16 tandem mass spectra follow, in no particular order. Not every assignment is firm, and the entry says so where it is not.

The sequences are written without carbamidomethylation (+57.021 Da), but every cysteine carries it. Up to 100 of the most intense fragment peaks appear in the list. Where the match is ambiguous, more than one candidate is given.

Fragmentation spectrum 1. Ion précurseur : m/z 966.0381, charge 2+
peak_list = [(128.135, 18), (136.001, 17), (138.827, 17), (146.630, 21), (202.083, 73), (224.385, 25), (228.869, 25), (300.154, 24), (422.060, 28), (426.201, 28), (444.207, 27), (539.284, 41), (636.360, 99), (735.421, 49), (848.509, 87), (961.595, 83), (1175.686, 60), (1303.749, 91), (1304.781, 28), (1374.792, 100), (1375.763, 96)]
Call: ELSNLAQDVIIVTSSLTK
How sure: fairly high
Modifications: none | Error: -0.3 ppm
Fragment ions: y6 = 636.360, y7 +V = 735.421, y8 +I = 848.509, y9 +I = 961.595, y11 +DV = 1175.686, y12 +Q = 1303.749, y13 +A = 1374.792, b4 = 444.207, b4-H2O = 426.201, b5-H2O = 539.284, SN internal = 202.083

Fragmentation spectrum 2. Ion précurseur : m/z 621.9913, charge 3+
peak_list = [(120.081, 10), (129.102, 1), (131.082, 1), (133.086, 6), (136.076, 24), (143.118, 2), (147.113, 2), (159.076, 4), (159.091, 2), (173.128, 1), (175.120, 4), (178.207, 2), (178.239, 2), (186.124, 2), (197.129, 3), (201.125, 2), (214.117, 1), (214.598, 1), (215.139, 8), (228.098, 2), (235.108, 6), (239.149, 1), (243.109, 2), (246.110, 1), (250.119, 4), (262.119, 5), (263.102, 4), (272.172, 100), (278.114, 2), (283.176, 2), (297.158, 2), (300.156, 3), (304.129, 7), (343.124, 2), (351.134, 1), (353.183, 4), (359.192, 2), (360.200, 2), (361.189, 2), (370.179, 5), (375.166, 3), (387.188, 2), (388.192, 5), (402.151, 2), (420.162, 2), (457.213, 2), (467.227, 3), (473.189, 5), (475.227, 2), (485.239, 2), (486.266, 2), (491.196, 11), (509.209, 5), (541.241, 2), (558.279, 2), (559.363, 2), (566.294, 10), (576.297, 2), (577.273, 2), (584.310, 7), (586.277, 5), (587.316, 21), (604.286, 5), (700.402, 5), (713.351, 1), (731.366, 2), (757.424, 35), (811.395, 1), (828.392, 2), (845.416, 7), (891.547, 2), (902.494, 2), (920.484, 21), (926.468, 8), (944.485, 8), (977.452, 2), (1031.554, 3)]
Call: EIQNVFNVYGITVDPR
How sure: high
Modifications: none | Error: -0.3 ppm
Fragment ions: y1 +R = 175.120, y2 +P = 272.172, y4 +VD = 486.266, y5 +T = 587.316, y6 +I = 700.402, y7 +G = 757.424, y8 +Y = 920.484, b4 = 485.239, b5 +V = 584.310, b6 +F = 731.366, b7 +N = 845.416, b8 +V = 944.485, y3-NH3 = 370.179, b3-H2O = 353.183, b4-H2O = 467.227, b5-H2O = 566.294, b7-NH3 = 828.392, b8-H2O = 926.468, a2 = 215.139, TV-CO internal = 173.128, NV-CO internal = 186.124, TV internal = 201.125, NV internal = 214.117, QN internal = 243.109, FN internal = 262.119, NVF internal = 361.189, NVFN internal = 475.227, imm(F) = 120.081, imm(Y) = 136.076

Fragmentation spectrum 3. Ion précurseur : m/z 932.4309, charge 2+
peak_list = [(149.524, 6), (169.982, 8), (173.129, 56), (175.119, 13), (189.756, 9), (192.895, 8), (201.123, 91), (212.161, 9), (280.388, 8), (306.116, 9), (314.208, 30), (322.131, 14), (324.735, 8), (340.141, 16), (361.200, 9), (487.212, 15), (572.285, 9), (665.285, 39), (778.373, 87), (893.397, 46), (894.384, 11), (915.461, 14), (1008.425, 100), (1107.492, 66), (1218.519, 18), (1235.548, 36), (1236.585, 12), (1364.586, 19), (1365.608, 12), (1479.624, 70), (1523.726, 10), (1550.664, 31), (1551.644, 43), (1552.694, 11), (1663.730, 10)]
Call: TVLADEQVDDLGCSWR
How sure: high
Modifications: only the fixed ones | Error: +0.2 ppm
Fragment ions: y1 +R = 175.119, y2 +W = 361.200, y5 +GCS = 665.285, y6 +L = 778.373, y7 +D = 893.397, y8 +D = 1008.425, y9 +V = 1107.492, y10 +Q = 1235.548, y11 +E = 1364.586, y12 +D = 1479.624, y13 +A = 1550.664, y14 +L = 1663.730, b2 +TV = 201.123, b3 +L = 314.208, y10-NH3 = 1218.519, a2 = 173.129

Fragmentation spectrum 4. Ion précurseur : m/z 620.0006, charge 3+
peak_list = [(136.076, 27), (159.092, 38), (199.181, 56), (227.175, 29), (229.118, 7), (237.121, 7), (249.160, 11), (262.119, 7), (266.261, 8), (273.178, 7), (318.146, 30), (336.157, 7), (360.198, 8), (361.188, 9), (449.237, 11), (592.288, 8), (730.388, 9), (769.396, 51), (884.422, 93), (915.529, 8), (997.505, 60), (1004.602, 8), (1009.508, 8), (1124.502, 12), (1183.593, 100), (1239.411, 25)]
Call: ILATYIWIDGTGEHLR
How sure: fairly high
Modifications: none | Error: +0.8 ppm
Fragment ions: y7 = 769.396, y8 +D = 884.422, y9 +I = 997.505, y10 +W = 1183.593, b2 +IL = 227.175, a2 = 199.181, ID internal = 229.118, ATY-H2O internal = 318.146, ATY internal = 336.157, LATY internal = 449.237, imm(Y) = 136.076, imm(W) = 159.092

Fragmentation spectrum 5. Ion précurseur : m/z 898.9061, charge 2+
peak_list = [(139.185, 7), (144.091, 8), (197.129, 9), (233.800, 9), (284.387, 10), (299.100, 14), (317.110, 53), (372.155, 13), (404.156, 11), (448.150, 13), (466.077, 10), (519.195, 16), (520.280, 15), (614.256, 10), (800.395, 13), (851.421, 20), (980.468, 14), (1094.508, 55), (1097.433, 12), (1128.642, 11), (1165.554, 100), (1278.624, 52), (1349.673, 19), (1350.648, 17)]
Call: DSNMALANETTEMLEK
How sure: high
Modifications: none | Error: +0.5 ppm
Fragment ions: y4 = 520.280, y7 +TTE = 851.421, y8 +E = 980.468, y9 +N = 1094.508, y10 +A = 1165.554, y11 +L = 1278.624, y12 +A = 1349.673, b3 +DSN = 317.110, b4 +M = 448.150, b5 +A = 519.195, b3-H2O = 299.100, b6-H2O = 614.256

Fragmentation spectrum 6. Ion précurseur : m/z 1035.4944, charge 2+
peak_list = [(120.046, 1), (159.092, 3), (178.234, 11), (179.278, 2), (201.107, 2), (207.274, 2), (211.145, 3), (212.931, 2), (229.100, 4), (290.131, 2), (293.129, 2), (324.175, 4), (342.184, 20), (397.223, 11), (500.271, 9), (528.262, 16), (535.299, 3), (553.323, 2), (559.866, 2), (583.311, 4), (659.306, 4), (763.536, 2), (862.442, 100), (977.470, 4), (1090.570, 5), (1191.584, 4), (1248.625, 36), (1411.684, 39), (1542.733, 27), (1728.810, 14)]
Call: MPIWMYGTLDPTEVNFR
How sure: high
Modifications: none | Error: -0.4 ppm
Fragment ions: y4 = 535.299, y7 +PTE = 862.442, y8 +D = 977.470, y11 +GTL = 1248.625, y12 +Y = 1411.684, y13 +M = 1542.733, y14 +W = 1728.810, b2 +MP = 229.100, b3 +I = 342.184, b4 +W = 528.262, b5 +M = 659.306, b3-H2O = 324.175, a2 = 201.107, a4 = 500.271, PI internal = 211.145, PIW internal = 397.223, imm(W) = 159.092

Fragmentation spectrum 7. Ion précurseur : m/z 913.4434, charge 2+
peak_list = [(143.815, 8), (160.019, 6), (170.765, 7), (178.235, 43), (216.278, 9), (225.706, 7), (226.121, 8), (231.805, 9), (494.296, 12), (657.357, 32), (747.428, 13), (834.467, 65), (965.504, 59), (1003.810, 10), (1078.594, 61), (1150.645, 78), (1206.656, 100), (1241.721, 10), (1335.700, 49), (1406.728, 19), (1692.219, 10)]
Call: MSGGSAEGALMSSTLTLGR
How sure: fairly high
Modifications: none | Error: +0.7 ppm
Fragment ions: y7 = 747.428, y8 +S = 834.467, y9 +M = 965.504, y10 +L = 1078.594, y12 +GA = 1206.656, y13 +E = 1335.700, y14 +A = 1406.728

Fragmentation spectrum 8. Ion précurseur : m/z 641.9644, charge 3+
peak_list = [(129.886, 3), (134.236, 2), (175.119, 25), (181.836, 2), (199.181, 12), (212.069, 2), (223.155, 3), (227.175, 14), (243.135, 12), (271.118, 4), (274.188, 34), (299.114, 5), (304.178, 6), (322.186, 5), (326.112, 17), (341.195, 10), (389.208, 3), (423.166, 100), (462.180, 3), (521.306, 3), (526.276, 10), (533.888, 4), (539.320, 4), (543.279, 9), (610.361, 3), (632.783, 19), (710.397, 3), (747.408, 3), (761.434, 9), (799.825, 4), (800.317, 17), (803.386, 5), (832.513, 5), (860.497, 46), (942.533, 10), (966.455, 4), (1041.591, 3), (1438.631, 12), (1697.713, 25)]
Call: LLVCGHDDGSCALHDVR
How sure: high
Modifications: only the fixed ones | Error: -0.7 ppm
Fragment ions: y1 +R = 175.119, y2 +V = 274.188, y4 +HD = 526.276, y6 +AL = 710.397, y13 = 1438.631, y14^2 +C = 799.825, y15 +V = 1697.713, b2 +LL = 227.175, a2 = 199.181, ALH internal = 322.186

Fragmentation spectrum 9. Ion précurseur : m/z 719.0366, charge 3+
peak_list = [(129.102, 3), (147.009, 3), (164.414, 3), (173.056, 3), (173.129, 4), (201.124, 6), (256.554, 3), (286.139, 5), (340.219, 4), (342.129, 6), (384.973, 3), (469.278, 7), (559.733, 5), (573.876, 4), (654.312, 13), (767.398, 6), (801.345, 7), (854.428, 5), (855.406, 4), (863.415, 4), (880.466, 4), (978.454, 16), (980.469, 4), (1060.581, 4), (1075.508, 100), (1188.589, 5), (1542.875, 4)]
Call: VTPEDLQALLPPTTASMDQK
How sure: fairly high
Modifications: none | Error: +0.1 ppm
Fragment ions: y9 = 978.454, y10 +P = 1075.508, y11 +L = 1188.589, b2 +VT = 201.124, b8 = 854.428, y1-H2O = 129.102, a2 = 173.129, PED internal = 342.129, PEDLQA internal = 654.312

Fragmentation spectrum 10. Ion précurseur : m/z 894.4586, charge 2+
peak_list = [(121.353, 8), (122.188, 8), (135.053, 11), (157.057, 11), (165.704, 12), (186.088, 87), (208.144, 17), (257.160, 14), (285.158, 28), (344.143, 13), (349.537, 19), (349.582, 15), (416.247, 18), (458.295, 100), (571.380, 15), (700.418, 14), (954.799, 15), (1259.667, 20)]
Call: ANVEDPTM[Oxidation]TIEIPTIK
How sure: fairly high
Modifications: oxidation on M8 | Error: +0.2 ppm
Fragment ions: y4 = 458.295, y5 +I = 571.380, y6 +E = 700.418, y11 = 1259.667, b2 +AN = 186.088, b3 +V = 285.158, a3 = 257.160, VED internal = 344.143

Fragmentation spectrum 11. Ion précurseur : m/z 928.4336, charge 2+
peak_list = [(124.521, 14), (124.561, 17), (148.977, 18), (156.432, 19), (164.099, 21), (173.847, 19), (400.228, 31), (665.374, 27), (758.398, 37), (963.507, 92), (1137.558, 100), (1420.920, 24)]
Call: AAESCSISSPNSPPAPQR
How sure: low
Fragment ions: y3 +PQR = 400.228, y6 +PPA = 665.374, y9 +PNS = 963.507, y11 +SS = 1137.558

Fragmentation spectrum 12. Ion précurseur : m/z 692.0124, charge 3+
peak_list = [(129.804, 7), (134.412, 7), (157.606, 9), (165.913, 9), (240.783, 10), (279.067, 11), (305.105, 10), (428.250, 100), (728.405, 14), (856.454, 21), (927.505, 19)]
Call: RLDTLEQAM[Oxidation]NTNTAAPPSK
How sure: low
Fragment ions: y4 = 428.250, b6 = 728.405, b7 +Q = 856.454, b8 +A = 927.505

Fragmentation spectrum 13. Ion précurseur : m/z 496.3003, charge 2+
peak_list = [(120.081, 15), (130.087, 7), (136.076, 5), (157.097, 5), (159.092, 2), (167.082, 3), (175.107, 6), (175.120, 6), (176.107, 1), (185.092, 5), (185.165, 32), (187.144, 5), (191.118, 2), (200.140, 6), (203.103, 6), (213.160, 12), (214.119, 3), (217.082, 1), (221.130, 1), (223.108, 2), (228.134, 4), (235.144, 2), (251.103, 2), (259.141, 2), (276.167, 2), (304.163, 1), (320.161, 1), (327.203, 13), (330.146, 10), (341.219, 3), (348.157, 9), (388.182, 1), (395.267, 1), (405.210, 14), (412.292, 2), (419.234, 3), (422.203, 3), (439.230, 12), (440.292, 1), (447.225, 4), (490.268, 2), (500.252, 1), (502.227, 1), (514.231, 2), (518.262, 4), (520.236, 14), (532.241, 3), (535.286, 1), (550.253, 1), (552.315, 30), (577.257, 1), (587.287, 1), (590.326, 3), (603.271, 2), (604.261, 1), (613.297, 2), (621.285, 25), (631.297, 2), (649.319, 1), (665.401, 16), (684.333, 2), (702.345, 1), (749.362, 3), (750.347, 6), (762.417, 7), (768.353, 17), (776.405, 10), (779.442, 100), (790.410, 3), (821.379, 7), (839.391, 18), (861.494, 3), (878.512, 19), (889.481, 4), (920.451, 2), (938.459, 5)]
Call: IVNIIYTR
How sure: high
Modifications: none | Error: -0.2 ppm
Fragment ions: y1 +R = 175.120, y2 +T = 276.167, y3 +Y = 439.230, y4 +I = 552.315, y5 +I = 665.401, y6 +N = 779.442, y7 +V = 878.512, b2 +IV = 213.160, b3 +N = 327.203, b4 +I = 440.292, y2-NH3 = 259.141, y3-NH3 = 422.203, y4-NH3 = 535.286, y6-NH3 = 762.417, a2 = 185.165, a4 = 412.292, NI-CO internal = 200.140, VN internal = 214.119, NI internal = 228.134, NII internal = 341.219, imm(Y) = 136.076

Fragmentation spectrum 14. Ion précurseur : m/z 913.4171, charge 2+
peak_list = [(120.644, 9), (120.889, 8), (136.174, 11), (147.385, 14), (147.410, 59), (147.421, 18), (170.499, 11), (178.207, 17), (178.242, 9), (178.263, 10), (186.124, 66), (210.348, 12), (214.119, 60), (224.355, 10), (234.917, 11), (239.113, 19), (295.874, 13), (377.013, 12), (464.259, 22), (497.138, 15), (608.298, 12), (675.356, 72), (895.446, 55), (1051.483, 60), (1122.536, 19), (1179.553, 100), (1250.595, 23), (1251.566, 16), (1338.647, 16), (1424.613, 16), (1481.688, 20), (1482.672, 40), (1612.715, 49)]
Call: NVMGSSAGAGSGEFHVYR
How sure: fairly high
Modifications: none | Error: -0.9 ppm
Fragment ions: y9 = 1051.483, y10 +A = 1122.536, y11 +G = 1179.553, y12 +A = 1250.595, y15 +GSS = 1481.688, y16 +M = 1612.715, b2 +NV = 214.119, a2 = 186.124

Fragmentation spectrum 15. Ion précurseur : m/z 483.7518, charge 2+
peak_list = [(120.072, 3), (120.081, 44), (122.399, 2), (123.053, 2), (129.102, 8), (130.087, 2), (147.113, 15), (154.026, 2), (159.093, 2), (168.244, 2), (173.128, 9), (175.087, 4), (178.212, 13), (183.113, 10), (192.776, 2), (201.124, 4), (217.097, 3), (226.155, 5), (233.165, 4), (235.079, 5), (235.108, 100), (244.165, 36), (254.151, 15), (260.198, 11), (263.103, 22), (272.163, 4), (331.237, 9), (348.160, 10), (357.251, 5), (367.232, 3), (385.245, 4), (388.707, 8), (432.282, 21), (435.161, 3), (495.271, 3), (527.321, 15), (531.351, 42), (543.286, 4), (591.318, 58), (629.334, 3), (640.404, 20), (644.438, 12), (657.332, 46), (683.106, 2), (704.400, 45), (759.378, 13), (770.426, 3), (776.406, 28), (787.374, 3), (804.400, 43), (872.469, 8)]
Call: DFISM[Oxidation]LPK
How sure: high
Modifications: oxidation on M5 | Error: -0.2 ppm
Fragment ions: y1 +K = 147.113, y2 +P = 244.165, y3 +L = 357.251, y5 +SM[Oxidation] = 591.318, y6 +I = 704.400, b2 +DF = 263.103, y1-H2O = 129.102, y1-NH3 = 130.087, y2-H2O = 226.155, y5-CH4SO = 527.321, y6-CH4SO = 640.404, a2 = 235.108, IS-CO internal = 173.128, IS-H2O internal = 183.113, IS internal = 201.124, ISM[Oxidation] internal = 348.160, imm(F) = 120.081

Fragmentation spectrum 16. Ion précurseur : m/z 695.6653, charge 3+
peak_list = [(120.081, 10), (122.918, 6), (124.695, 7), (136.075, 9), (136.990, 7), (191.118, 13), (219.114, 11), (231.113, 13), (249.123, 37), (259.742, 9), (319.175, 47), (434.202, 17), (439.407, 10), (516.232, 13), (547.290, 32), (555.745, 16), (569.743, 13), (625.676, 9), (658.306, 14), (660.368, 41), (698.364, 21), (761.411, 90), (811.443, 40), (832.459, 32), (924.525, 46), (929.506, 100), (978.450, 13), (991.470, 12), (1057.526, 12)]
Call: EFTSHVHGTCPATLIDSGR
How sure: fairly high
Modifications: only the fixed ones | Error: -0.2 ppm
Fragment ions: y3 +SGR = 319.175, y4 +D = 434.202, y5 +I = 547.290, y6 +L = 660.368, y7 +T = 761.411, y8 +A = 832.459, y9 +P = 929.506, b9-H2O = 978.450, b10-H2O^2 = 569.743, a2 = 249.123, imm(F) = 120.081

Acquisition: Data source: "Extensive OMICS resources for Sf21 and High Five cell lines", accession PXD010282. Species in the dataset: Spodoptera frugiperda and Trichoplusia ni. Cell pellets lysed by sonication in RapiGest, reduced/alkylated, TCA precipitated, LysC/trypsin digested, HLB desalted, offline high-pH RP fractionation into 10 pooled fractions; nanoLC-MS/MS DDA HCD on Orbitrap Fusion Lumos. Proteins were subjected to digestion with trypsin. Fragments with a clear isotope pattern were recalculated as singly charged ions.